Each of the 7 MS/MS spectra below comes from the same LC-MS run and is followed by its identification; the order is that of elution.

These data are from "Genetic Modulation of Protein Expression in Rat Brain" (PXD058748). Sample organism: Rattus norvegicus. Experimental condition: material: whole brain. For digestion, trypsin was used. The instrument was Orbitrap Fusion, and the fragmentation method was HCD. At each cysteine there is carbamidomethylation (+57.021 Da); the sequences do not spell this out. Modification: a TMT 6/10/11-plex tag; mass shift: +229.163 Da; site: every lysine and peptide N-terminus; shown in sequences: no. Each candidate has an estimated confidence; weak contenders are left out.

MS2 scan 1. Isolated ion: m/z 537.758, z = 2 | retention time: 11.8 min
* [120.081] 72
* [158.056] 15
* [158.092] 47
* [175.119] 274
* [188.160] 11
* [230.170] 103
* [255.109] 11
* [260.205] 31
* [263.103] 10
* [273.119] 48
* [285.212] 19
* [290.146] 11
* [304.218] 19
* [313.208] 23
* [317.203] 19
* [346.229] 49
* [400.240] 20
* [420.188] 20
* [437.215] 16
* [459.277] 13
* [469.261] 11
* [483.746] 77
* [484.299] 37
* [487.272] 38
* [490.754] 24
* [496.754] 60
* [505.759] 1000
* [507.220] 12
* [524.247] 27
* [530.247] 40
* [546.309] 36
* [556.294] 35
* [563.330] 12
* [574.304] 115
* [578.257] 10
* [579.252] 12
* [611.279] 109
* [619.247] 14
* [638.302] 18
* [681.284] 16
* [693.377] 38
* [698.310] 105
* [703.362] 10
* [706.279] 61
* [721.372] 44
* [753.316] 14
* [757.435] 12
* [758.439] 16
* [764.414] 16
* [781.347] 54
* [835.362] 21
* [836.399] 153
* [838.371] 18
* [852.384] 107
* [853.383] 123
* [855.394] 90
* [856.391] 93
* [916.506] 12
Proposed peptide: M[+15.9949]SSSFDR - confident, 99%
Modifications: oxidation on M1 | Bonds covered: 6 of 6 | Residues whose order the peaks leave open: none
Ions assigned:
120.081  F immonium
158.092  y(1)-NH3
175.119  y(1)
230.170  tag ion
273.119  y(2)-NH3
290.146  y(2)
400.240  b(2)-CH4SO
420.188  y(3)-NH3
437.215  y(3)
487.272  b(3)-CH4SO
505.759  parent-CH4SO 2+
507.220  y(4)-NH3
524.247  y(4)
574.304  b(4)-CH4SO
611.279  y(5)
638.302  b(4)
681.284  y(6)-NH3
698.310  y(6)
721.372  b(5)-CH4SO
836.399  b(6)-CH4SO

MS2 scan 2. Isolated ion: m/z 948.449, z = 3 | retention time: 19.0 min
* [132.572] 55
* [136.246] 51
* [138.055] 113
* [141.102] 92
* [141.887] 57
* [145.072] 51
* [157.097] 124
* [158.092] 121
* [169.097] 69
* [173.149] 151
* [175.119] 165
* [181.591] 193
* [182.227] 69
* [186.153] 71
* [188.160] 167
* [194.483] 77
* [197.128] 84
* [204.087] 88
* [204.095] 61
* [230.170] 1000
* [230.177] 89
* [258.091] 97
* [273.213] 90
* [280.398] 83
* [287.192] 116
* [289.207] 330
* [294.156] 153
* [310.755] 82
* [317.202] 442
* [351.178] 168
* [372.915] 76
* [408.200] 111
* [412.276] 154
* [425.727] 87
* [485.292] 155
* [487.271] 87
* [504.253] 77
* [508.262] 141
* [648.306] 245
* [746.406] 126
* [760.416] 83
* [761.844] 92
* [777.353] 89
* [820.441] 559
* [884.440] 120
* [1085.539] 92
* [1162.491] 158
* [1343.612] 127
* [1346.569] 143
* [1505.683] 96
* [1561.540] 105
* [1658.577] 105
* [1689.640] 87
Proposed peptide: SPAFGGPGRPSEQPSPCQEGSQGGSR - probable, 90%
Modifications: only the fixed ones | Bonds covered: 9 of 25 | Species: Rattus norvegicus | Residues whose order the peaks leave open: P2-A3, F4-G6, P7-Q13, P14-S15, P16-Q18, G20-S21, Q22-S25
Ions assigned:
158.092  y(1)-NH3
175.119  y(1)
230.170  tag ion
289.207  a(1)
317.202  b(1)
485.292  b(3)
504.253  y(5)
648.306  y(7)
746.406  b(6)
777.353  y(8)
1162.491  y(11)
1346.569  y(13)

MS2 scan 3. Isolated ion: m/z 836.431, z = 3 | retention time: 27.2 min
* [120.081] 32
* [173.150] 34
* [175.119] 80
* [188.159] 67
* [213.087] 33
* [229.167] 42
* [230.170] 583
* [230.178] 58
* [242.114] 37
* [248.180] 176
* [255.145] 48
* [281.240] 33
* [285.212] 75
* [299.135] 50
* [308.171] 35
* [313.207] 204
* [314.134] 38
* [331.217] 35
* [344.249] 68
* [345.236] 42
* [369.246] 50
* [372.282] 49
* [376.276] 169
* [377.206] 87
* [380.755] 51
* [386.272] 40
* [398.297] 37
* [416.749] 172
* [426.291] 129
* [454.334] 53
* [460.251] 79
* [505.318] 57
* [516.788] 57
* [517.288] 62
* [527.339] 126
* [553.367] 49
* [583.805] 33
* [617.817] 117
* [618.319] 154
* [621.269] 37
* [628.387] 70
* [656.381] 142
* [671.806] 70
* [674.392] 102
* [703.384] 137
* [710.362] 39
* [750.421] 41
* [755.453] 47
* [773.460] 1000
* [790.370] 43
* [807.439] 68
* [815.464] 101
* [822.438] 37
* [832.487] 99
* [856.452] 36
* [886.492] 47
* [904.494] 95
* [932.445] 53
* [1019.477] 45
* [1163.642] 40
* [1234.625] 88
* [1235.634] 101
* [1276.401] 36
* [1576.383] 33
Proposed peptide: RIAFDAESDPSNAPGSGTEK - probable, 90%
Modifications: only the fixed ones | Bonds covered: 9 of 19 | Species: Rattus norvegicus | Residues whose order the peaks leave open: I2-D5, A6-E7, S8-D9, P10-A13, S16-T18
Ions assigned:
120.081  F immonium
230.170  tag ion
242.114  PGS internal
299.135  PSN internal
376.276  y(1)
386.272  b(1)
416.749  b(5) 2+
505.318  y(2)
516.788  b(7) 2+
517.288  b(7) 2+ isotope
553.367  b(3)-NH3
617.817  b(9) 2+
618.319  b(9) 2+ isotope
750.421  y(5)
807.439  y(6)
815.464  b(5)-NH3
832.487  b(5)
886.492  b(6)-NH3
904.494  y(7)
1234.625  b(9)
1235.634  b(9) isotope
Another precursor seems to contribute: SGCQQAASEHGLVVIAPDTSPR, charge 3, m/z 837.09; its peaks: y(1) 175.119, y(4) 460.251, b(5) 790.370, y(8) 856.452, b(7) 932.445, b(8) 1019.477

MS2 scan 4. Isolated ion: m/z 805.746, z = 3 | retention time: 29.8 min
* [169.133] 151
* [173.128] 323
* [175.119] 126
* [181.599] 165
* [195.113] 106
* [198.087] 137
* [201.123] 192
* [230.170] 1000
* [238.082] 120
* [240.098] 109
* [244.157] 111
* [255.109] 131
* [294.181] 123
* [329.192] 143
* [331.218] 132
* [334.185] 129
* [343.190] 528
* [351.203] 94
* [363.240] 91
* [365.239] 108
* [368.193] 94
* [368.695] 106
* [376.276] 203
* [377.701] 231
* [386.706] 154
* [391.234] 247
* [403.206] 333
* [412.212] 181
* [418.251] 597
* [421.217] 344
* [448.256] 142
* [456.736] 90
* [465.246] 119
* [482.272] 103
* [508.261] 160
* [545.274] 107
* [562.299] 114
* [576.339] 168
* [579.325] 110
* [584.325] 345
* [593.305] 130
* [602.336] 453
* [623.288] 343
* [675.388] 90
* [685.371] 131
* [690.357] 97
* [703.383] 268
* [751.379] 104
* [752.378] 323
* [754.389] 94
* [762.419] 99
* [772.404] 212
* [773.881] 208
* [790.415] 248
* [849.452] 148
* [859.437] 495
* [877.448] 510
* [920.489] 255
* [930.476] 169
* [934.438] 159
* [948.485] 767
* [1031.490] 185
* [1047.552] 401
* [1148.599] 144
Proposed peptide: TSPSTSSAVTPPPVGNQSGQSIS - probable, 90%
Modifications: only the fixed ones | Bonds covered: 9 of 22 | Species: Rattus norvegicus | Residues whose order the peaks leave open: P3-S4, P11-S23
Ions assigned:
201.123  y(2)-H2O
230.170  tag ion
294.181  PPV internal
331.218  b(1)
351.203  PPVG internal
368.193  PVGN internal
391.234  PPPV internal
418.251  b(2)
448.256  PPPVG internal
465.246  PPVGN internal
562.299  PPPVGN internal
584.325  b(4)-H2O
593.305  PPVGNQ internal
602.336  b(4)
675.388  a(5)
685.371  b(5)-H2O
703.383  b(5)
762.419  a(6)
772.404  b(6)-H2O
790.415  b(6)
849.452  a(7)
859.437  b(7)-H2O
877.448  b(7)
920.489  a(8)
930.476  b(8)-H2O
948.485  b(8)
1047.552  b(9)
1148.599  b(10)

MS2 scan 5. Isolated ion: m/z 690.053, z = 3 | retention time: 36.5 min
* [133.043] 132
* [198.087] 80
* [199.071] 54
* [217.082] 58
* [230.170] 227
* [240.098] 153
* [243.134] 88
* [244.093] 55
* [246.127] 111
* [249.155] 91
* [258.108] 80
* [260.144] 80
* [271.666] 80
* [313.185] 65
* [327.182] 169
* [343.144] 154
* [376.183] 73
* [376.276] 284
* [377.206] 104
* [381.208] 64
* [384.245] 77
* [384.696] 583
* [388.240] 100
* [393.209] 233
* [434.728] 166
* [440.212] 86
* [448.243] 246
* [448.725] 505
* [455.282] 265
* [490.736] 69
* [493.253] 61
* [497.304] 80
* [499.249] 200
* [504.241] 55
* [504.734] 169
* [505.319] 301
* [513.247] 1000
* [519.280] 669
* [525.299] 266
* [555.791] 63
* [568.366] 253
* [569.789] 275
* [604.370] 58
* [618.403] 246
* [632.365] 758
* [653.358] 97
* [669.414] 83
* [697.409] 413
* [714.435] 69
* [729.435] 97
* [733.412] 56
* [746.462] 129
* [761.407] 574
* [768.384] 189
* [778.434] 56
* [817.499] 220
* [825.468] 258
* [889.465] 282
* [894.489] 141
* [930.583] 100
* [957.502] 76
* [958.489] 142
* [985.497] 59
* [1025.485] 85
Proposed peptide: ASHQDQELLAQLEK - confident, 99%
Modifications: only the fixed ones | Bonds covered: 12 of 13 | Species: Rattus norvegicus | Residues whose order the peaks leave open: A1-S2
Ions assigned:
230.170  tag ion
240.098  QE-H2O internal
243.134  EL internal
244.093  QD internal
258.108  QE internal
313.185  LAQ internal
327.182  b(4) 2+
376.183  b(5)-NH3 2+
376.276  y(1)
384.696  b(5) 2+
388.240  b(2)
440.212  b(6)-NH3 2+
448.725  b(6) 2+
497.304  a(3)
504.241  b(7)-H2O 2+
504.734  b(7)-NH3 2+
505.319  y(2)
513.247  b(7) 2+
525.299  b(3)
569.789  b(8) 2+
618.403  y(3)
653.358  b(4)
729.435  y(4)-NH3
746.462  y(4)
768.384  b(5)
817.499  y(5)
930.583  y(6)
1025.485  b(7)

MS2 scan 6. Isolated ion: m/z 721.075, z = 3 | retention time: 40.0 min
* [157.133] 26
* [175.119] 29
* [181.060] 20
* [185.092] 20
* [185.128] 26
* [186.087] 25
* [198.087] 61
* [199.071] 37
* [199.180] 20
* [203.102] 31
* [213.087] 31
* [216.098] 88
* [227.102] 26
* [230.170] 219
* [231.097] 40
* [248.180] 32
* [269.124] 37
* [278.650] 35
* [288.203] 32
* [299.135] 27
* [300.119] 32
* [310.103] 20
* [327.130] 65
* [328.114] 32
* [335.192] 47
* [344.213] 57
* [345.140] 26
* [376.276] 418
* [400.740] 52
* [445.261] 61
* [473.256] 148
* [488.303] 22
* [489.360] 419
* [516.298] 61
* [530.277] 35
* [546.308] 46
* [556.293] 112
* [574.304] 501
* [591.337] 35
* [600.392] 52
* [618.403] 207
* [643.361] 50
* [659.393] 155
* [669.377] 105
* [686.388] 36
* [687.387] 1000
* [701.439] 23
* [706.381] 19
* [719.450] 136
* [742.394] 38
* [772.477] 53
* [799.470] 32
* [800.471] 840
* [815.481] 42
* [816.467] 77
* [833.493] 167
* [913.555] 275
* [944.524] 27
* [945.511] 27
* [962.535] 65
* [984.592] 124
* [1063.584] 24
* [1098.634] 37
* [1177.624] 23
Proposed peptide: NETIILANTENTELK - confident, 99%
Modifications: only the fixed ones | Bonds covered: 14 of 14 | Species: Rattus norvegicus | Residues whose order the peaks leave open: none
Ions assigned:
157.133  LA-CO internal
185.128  LA internal
186.087  AN internal
198.087  NT-H2O internal
203.102  ET-CO internal
213.087  ET-H2O internal
216.098  NT internal
230.170  tag ion
231.097  ET internal
327.130  NTE-H2O internal
344.213  b(1)
345.140  NTE internal
376.276  y(1)
445.261  a(2)
473.256  b(2)
489.360  y(2)
546.308  a(3)
556.293  b(3)-H2O
574.304  b(3)
600.392  y(3)-H2O
618.403  y(3)
659.393  a(4)
669.377  b(4)-H2O
687.387  b(4)
701.439  y(4)-H2O
719.450  y(4)
772.477  a(5)
800.471  b(5)
815.481  y(5)-H2O
816.467  y(5)-NH3
833.493  y(5)
913.555  b(6)
944.524  y(6)-H2O
945.511  y(6)-NH3
962.535  y(6)
984.592  b(7)
1063.584  y(7)
1098.634  b(8)
1177.624  y(8)

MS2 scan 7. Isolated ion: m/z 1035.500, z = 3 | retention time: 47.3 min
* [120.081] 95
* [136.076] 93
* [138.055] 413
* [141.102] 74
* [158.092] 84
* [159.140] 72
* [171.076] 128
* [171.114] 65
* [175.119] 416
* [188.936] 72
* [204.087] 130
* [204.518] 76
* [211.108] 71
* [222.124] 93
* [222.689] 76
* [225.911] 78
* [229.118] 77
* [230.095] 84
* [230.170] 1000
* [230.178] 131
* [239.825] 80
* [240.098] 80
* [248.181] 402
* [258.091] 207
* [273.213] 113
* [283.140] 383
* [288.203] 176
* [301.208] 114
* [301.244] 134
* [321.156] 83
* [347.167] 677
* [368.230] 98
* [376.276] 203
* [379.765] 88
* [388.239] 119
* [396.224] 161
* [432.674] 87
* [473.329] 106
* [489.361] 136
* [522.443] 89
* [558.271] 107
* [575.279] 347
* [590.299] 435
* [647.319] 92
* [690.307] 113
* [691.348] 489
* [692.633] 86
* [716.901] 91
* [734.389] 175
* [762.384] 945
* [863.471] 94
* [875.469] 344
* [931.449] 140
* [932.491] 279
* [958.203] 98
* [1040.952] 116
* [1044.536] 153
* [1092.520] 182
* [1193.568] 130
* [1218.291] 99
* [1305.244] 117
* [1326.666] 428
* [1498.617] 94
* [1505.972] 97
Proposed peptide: ASSDTAIGCTPCTGGLPANIQLDIDGDR - confident, 99%
Modifications: only the fixed ones | Bonds covered: 16 of 27 | Species: Rattus norvegicus | Residues whose order the peaks leave open: S3-D4, P11-L16, P17-N19, Q21-L22, I24-D25, G26-D27
Ions assigned:
158.092  y(1)-NH3
171.114  IG internal
175.119  y(1)
229.118  LD internal
230.095  PC-CO internal
230.170  tag ion
258.091  PC internal
273.213  a(1)
283.140  PAN internal
301.208  b(1)
347.167  y(3)
388.239  b(2)
396.224  LPAN internal
575.279  y(5)
590.299  b(4)
690.307  y(6)
691.348  b(5)
734.389  a(6)
762.384  b(6)
875.469  b(7)
931.449  y(8)
932.491  b(8)
1044.536  y(9)
1092.520  b(9)
1193.568  b(10)
1326.666  y(12)